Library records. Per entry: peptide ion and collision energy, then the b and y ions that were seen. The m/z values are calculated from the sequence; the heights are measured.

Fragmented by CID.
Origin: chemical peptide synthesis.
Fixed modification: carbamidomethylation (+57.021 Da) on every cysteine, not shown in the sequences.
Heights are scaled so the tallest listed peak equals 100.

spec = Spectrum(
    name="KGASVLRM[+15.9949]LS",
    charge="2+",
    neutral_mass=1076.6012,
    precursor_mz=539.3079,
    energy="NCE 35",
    data={486.787: (100, "b(9)(2+)"), 949.514: (89, "y(9)"), 522.270: (45, "y(4)"), 635.354: (34, "y(5)"), 430.245: (23, "b(8)(2+)"), 821.455: (20, "y(7)"), 892.492: (18, "y(8)"), 734.423: (17, "y(6)"), 443.261: (14, "b(5)"), 446.750: (14, "y(8)(2+)"), 712.446: (13, "b(7)"), 556.345: (8, "b(6)"), 356.727: (6, "b(7)(2+)"), 219.134: (4, "y(2)"), 344.193: (4, "b(4)"), 859.482: (4, "b(8)"), 186.124: (3, "b(2)"), 257.161: (3, "b(3)"), 366.169: (3, "y(3)"), 411.231: (3, "y(7)(2+)"), 475.260: (3, "y(9)(2+)"), 367.715: (2, "y(6)(2+)"), 972.566: (2, "b(9)")}
)

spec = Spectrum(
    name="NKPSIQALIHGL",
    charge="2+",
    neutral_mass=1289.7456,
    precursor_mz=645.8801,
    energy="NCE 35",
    data={1048.615: (100, "y(10)"), 551.822: (16, "b(10)(2+)"), 965.578: (14, "b(9)"), 588.859: (12, "y(11)(2+)"), 623.388: (12, "y(6)"), 524.811: (11, "y(10)(2+)"), 580.333: (10, "b(11)(2+)"), 552.350: (9, "y(5)"), 326.182: (8, "y(3)"), 243.145: (7, "b(2)"), 852.494: (5, "b(8)"), 540.314: (4, "b(5)"), 751.446: (4, "y(7)"), 439.266: (3, "y(4)"), 864.530: (3, "y(8)"), 951.562: (3, "y(9)"), 340.198: (2, "b(3)"), 426.751: (2, "b(8)(2+)"), 427.230: (2, "b(4)"), 668.373: (2, "b(6)"), 739.410: (2, "b(7)"), 432.769: (1, "y(8)(2+)")}
)

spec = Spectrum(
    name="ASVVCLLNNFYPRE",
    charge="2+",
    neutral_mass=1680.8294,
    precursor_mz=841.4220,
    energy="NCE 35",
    data={401.214: (100, "y(3)"), 1281.630: (77, "b(11)"), 564.278: (60, "y(4)"), 1118.566: (29, "b(10)"), 767.895: (25, "b(13)(2+)"), 939.432: (24, "y(7)"), 711.346: (18, "y(5)"), 1052.516: (11, "y(8)"), 1325.631: (9, "y(10)"), 712.853: (7, "y(11)(2+)"), 743.412: (7, "b(7)"), 825.389: (7, "y(6)"), 971.498: (7, "b(9)"), 630.328: (5, "b(6)"), 1165.600: (5, "y(9)"), 857.455: (4, "b(8)"), 1378.682: (4, "b(12)"), 663.319: (3, "y(10)(2+)"), 805.903: (3, "y(13)(2+)"), 304.162: (2, "y(2)"), 357.213: (2, "b(4)"), 517.244: (2, "b(5)"), 762.387: (2, "y(12)(2+)")}
)

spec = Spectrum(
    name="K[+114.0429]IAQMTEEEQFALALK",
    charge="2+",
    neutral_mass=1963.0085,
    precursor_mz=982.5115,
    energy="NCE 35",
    data={1608.794: (100, "y(14)"), 1278.658: (89, "y(11)"), 1409.698: (66, "y(12)"), 1537.757: (44, "y(13)"), 1177.610: (37, "y(10)"), 919.525: (35, "y(8)"), 686.365: (34, "b(5)"), 1520.705: (34, "b(12)"), 1048.567: (31, "y(9)"), 427.266: (29, "b(3)"), 356.229: (23, "b(2)"), 916.456: (23, "b(7)"), 1633.789: (23, "b(13)"), 662.424: (20, "y(6)"), 787.413: (20, "b(6)"), 444.318: (18, "y(4)"), 555.325: (18, "b(4)"), 790.482: (18, "y(7)"), 331.234: (17, "y(3)"), 515.355: (17, "y(5)"), 1174.541: (15, "b(9)"), 1704.826: (15, "b(14)"), 1045.498: (14, "b(8)"), 852.917: (13, "b(14)(2+)"), 1302.599: (10, "b(10)"), 1449.668: (10, "b(11)"), 760.856: (8, "b(12)(2+)"), 817.398: (8, "b(13)(2+)"), 909.459: (7, "b(15)(2+)"), 769.382: (6, "y(13)(2+)"), 651.803: (5, "b(10)(2+)"), 804.901: (4, "y(14)(2+)"), 1721.878: (4, "y(15)"), 1817.910: (4, "b(15)"), 705.353: (3, "y(12)(2+)"), 725.338: (3, "b(11)(2+)"), 861.443: (3, "y(15)(2+)"), 589.309: (2, "y(10)(2+)"), 639.832: (2, "y(11)(2+)"), 587.774: (1, "b(9)(2+)")}
)

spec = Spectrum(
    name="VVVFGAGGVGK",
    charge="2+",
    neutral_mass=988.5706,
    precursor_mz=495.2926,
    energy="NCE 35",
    data={791.441: (100, "y(9)"), 692.373: (51, "y(8)"), 199.144: (36, "b(2)"), 545.304: (32, "y(7)"), 396.224: (21, "y(9)(2+)"), 298.213: (18, "b(3)"), 417.246: (14, "y(5)"), 445.281: (13, "b(4)"), 786.451: (10, "b(9)"), 204.134: (6, "y(2)"), 488.283: (5, "y(6)"), 573.340: (5, "b(6)"), 346.690: (2, "y(8)(2+)"), 360.224: (2, "y(4)"), 630.361: (2, "b(7)"), 843.472: (2, "b(10)"), 890.509: (2, "y(10)"), 687.382: (1, "b(8)")}
)

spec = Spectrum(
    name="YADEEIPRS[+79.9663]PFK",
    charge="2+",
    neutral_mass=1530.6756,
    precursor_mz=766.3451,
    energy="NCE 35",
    data={811.386: (100, "y(6)"), 721.304: (30, "b(6)"), 391.234: (24, "y(3)"), 649.295: (21, "y(10)(2+)"), 608.220: (20, "b(5)"), 591.781: (19, "y(9)(2+)"), 714.333: (19, "y(5)"), 924.470: (17, "y(7)"), 479.177: (13, "b(4)"), 350.135: (11, "b(3)"), 558.232: (11, "y(4)"), 693.292: (11, "b(11)(2+)"), 974.458: (9, "b(8)"), 1385.577: (9, "b(11)"), 684.813: (7, "y(11)(2+)"), 406.197: (5, "y(6)(2+)"), 619.758: (5, "b(10)(2+)"), 1141.456: (5, "b(9)"), 1053.513: (3, "y(8)"), 571.232: (2, "b(9)(2+)"), 818.357: (2, "b(7)"), 235.108: (1, "b(2)"), 294.181: (1, "y(2)"), 1297.582: (1, "y(10)")}
)

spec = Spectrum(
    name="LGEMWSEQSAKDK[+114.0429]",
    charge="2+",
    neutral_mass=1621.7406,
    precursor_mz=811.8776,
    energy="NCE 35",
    data={1006.480: (100, "y(8)"), 662.347: (81, "y(5)"), 790.405: (71, "y(6)"), 755.336: (56, "y(12)(2+)"), 575.315: (48, "y(4)"), 504.278: (47, "y(3)"), 1192.559: (47, "y(9)"), 617.275: (42, "b(5)"), 1247.573: (38, "b(11)"), 1362.599: (35, "b(12)"), 376.183: (32, "y(2)"), 919.448: (30, "y(7)"), 833.350: (29, "b(7)"), 726.825: (25, "y(11)(2+)"), 1119.478: (21, "b(10)"), 1048.440: (20, "b(9)"), 261.156: (12, "y(1)"), 961.408: (11, "b(8)"), 431.196: (10, "b(4)"), 704.307: (9, "b(6)"), 300.155: (8, "b(3)"), 624.290: (8, "b(11)(2+)"), 681.803: (8, "b(12)(2+)"), 1323.600: (8, "y(10)"), 596.783: (7, "y(9)(2+)"), 503.744: (6, "y(8)(2+)"), 395.706: (2, "y(6)(2+)")}
)

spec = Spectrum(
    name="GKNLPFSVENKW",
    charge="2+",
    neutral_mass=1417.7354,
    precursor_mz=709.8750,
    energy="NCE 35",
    data={1006.499: (100, "y(8)"), 657.372: (31, "b(6)"), 607.830: (26, "b(11)(2+)"), 413.251: (23, "b(4)"), 843.472: (23, "b(8)"), 972.515: (22, "b(9)"), 576.278: (20, "y(4)"), 681.364: (20, "y(11)(2+)"), 617.317: (19, "y(10)(2+)"), 1233.626: (17, "y(10)"), 675.346: (15, "y(5)"), 762.378: (14, "y(6)"), 1119.583: (13, "y(9)"), 1086.558: (12, "b(10)"), 744.404: (10, "b(7)"), 909.446: (9, "y(7)"), 447.235: (8, "y(3)"), 1214.653: (8, "b(11)"), 560.295: (7, "y(9)(2+)"), 333.192: (5, "y(2)"), 543.783: (5, "b(10)(2+)"), 300.167: (4, "b(3)"), 503.753: (4, "y(8)(2+)"), 510.303: (4, "b(5)"), 372.706: (3, "b(7)(2+)"), 486.761: (3, "b(9)(2+)"), 455.227: (2, "y(7)(2+)"), 205.097: (1, "y(1)"), 329.190: (1, "b(6)(2+)"), 381.693: (1, "y(6)(2+)")}
)

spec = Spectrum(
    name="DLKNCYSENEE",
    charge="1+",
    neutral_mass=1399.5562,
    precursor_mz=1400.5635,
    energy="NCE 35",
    data={1285.536: (100, "y(10)"), 1253.510: (51, "b(10)"), 1172.452: (39, "y(9)"), 1010.425: (30, "b(8)"), 1124.468: (29, "b(9)"), 794.350: (21, "b(6)"), 1044.357: (13, "y(8)"), 930.315: (10, "y(7)"), 881.382: (9, "b(7)"), 631.287: (6, "b(5)"), 770.284: (4, "y(6)"), 471.256: (3, "b(4)"), 607.221: (3, "y(5)"), 520.189: (2, "y(4)")}
)

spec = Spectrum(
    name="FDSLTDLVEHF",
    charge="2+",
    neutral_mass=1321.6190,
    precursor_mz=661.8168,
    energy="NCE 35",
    data={860.415: (100, "y(7)"), 644.340: (70, "y(5)"), 531.256: (62, "y(4)"), 759.367: (61, "y(6)"), 1060.531: (56, "y(9)"), 579.277: (32, "b(10)(2+)"), 432.188: (27, "y(3)"), 263.103: (23, "b(2)"), 891.446: (21, "b(8)"), 350.135: (20, "b(3)"), 792.377: (20, "b(7)"), 303.145: (16, "y(2)"), 679.293: (14, "b(6)"), 973.499: (14, "y(8)"), 564.266: (13, "b(5)"), 1175.558: (11, "y(10)"), 463.219: (8, "b(4)"), 530.769: (7, "y(9)(2+)"), 1020.488: (6, "b(9)"), 1157.547: (3, "b(10)"), 430.711: (2, "y(7)(2+)"), 487.253: (2, "y(8)(2+)"), 588.283: (1, "y(10)(2+)")}
)

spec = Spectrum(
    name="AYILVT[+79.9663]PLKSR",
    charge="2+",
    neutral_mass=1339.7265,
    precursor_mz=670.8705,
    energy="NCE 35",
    data={600.383: (100, "y(5)"), 553.820: (41, "y(9)(2+)"), 880.465: (41, "y(7)"), 348.192: (40, "b(3)"), 781.397: (38, "y(6)"), 497.278: (29, "y(8)(2+)"), 993.549: (27, "y(8)"), 235.108: (22, "b(2)"), 461.276: (22, "b(4)"), 262.151: (13, "y(2)"), 560.344: (13, "b(5)"), 390.246: (10, "y(3)"), 635.352: (10, "y(10)(2+)"), 391.202: (8, "y(6)(2+)"), 1106.633: (6, "y(9)"), 440.736: (4, "y(7)(2+)"), 503.330: (4, "y(4)"), 1079.590: (4, "b(9)"), 540.299: (3, "b(9)(2+)"), 951.495: (3, "b(8)"), 583.815: (2, "b(10)(2+)"), 1166.622: (2, "b(10)"), 741.358: (1, "b(6)")}
)

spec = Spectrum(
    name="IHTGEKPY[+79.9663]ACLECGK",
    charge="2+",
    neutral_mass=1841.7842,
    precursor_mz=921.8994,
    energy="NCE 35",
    data={1177.442: (100, "y(9)"), 796.828: (49, "y(13)(2+)"), 1479.634: (32, "b(12)"), 666.357: (26, "b(6)"), 1305.537: (22, "y(10)"), 364.165: (16, "y(3)"), 1491.601: (16, "y(12)"), 865.357: (15, "y(14)(2+)"), 538.262: (14, "b(5)"), 848.847: (14, "b(14)(2+)"), 1350.591: (11, "b(11)"), 1592.648: (10, "y(13)"), 766.322: (9, "y(6)"), 820.336: (9, "b(13)(2+)"), 837.359: (8, "y(7)"), 493.208: (7, "y(4)"), 746.304: (7, "y(12)(2+)"), 606.292: (6, "y(5)"), 1077.476: (6, "b(9)"), 1237.507: (6, "b(10)"), 352.198: (5, "b(3)"), 740.321: (5, "b(12)(2+)"), 675.799: (4, "b(11)(2+)"), 763.410: (4, "b(7)"), 1006.439: (4, "b(8)"), 1080.389: (4, "y(8)"), 1434.579: (3, "y(11)"), 409.219: (2, "b(4)"), 539.242: (2, "b(9)(2+)"), 589.225: (2, "y(9)(2+)"), 619.257: (2, "b(10)(2+)"), 653.272: (2, "y(10)(2+)"), 717.793: (2, "y(11)(2+)"), 1639.664: (2, "b(13)"), 1696.686: (2, "b(14)")}
)

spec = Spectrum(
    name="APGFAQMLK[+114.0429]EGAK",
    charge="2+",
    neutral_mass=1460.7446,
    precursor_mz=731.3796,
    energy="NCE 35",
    data={695.861: (100, "y(12)(2+)"), 1089.572: (42, "y(9)"), 890.476: (39, "y(7)"), 646.352: (36, "y(5)"), 759.436: (33, "y(6)"), 1018.535: (33, "y(8)"), 647.335: (31, "y(11)(2+)"), 703.323: (30, "b(7)"), 373.187: (15, "b(4)"), 404.214: (15, "y(4)"), 816.407: (14, "b(8)"), 1293.662: (14, "y(11)"), 618.824: (12, "y(10)(2+)"), 1058.545: (12, "b(9)"), 1187.588: (11, "b(10)"), 444.224: (10, "b(5)"), 594.297: (10, "b(10)(2+)"), 1315.646: (10, "b(12)"), 572.283: (9, "b(6)"), 275.171: (8, "y(3)"), 658.327: (8, "b(12)(2+)"), 545.290: (7, "y(9)(2+)"), 1236.641: (6, "y(10)"), 622.808: (5, "b(11)(2+)"), 1244.609: (4, "b(11)"), 509.771: (3, "y(8)(2+)"), 226.119: (2, "b(3)"), 445.742: (2, "y(7)(2+)"), 529.776: (1, "b(9)(2+)")}
)

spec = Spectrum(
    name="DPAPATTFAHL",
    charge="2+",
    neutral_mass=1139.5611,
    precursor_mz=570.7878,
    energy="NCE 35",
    data={857.452: (100, "y(8)"), 464.748: (50, "y(9)(2+)"), 284.124: (46, "b(3)"), 429.229: (42, "y(8)(2+)"), 213.087: (11, "b(2)"), 553.262: (10, "b(6)"), 689.362: (9, "y(6)"), 760.399: (9, "y(7)"), 928.489: (9, "y(9)"), 505.241: (8, "b(10)(2+)"), 513.274: (6, "y(10)(2+)"), 588.314: (6, "y(5)"), 487.266: (4, "y(4)"), 452.214: (3, "b(5)"), 269.161: (2, "y(2)"), 381.177: (2, "b(4)"), 872.415: (2, "b(9)"), 340.198: (1, "y(3)"), 654.309: (1, "b(7)")}
)